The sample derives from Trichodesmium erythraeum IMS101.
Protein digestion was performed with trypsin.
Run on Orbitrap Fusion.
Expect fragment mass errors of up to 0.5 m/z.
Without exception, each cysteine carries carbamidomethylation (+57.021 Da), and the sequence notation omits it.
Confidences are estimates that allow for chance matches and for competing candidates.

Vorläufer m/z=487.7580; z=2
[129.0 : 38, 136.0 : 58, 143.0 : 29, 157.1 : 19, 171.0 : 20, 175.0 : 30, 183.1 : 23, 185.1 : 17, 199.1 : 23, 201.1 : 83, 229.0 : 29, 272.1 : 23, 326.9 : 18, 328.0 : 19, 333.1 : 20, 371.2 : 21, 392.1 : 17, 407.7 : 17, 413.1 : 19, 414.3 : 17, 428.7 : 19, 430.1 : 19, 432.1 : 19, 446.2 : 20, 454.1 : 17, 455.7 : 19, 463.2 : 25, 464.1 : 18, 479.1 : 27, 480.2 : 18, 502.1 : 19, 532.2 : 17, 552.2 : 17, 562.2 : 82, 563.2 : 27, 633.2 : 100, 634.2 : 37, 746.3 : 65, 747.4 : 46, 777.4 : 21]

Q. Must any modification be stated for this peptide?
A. No, there is none to report.

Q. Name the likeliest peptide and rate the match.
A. DILAVCQR
Conf.: 0.99

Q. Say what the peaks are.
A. {"y1-H2O+": 157.1, "y1+": 175.0, "a2+": 201.1, "b2+": 229.0, "b4+": 413.1, "y3+": 463.2, "y4+": 562.2, "y4+ M+1": 563.2, "y5+": 633.2, "y5+ M+1": 634.2, "y6+": 746.3}

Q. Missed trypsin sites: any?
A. None present.